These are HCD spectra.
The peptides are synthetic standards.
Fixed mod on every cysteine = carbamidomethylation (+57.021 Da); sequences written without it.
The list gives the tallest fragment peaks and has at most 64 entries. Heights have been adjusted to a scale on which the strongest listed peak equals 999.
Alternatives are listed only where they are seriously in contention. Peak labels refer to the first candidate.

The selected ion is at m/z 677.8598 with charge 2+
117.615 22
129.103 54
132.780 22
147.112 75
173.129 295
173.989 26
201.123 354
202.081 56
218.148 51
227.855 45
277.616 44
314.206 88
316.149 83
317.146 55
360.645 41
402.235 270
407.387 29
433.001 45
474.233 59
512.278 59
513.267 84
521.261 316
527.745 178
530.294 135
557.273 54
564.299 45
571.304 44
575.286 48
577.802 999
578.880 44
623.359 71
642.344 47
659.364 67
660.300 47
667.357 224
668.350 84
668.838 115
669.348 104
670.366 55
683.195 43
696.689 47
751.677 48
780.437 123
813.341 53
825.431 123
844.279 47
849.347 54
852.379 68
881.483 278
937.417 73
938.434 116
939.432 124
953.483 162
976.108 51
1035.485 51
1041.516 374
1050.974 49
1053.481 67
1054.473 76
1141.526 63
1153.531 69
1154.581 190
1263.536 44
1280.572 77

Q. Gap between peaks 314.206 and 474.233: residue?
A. Spacing 160.027 -> cysteine (C) with carbamidomethylation, residue mass 160.031.

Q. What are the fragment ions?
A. 147.11 y1 +K, 218.15 y2 +A, 402.24 y4 +PS, 530.29 y5 +Q, 667.36 y6 +H, 780.44 y7 +I, 881.48 y8 +T, 1041.52 y9 +C, 521.26 y9++, 1154.58 y10 +I, 577.80 y10++, 201.12 b2 +SI, 314.21 b3 +I, 474.23 b4 +C, 575.29 b5 +T, 825.43 b7 +IH, 953.48 b8 +Q, 129.10 y1-H2O, 512.28 y5-H2O, 513.27 y5-NH3, 557.27 b5-H2O, 670.37 b6-H2O, 173.13 a2, 669.35 precursor-NH3++

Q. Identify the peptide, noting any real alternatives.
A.
  SIICTIHQPSAK (99%)

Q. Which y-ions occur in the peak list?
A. y1, y2, y4, y5, y6, y7, y8, y9 and y10.

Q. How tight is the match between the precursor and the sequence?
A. Error -1.8 ppm vs. calculated m/z 677.8610.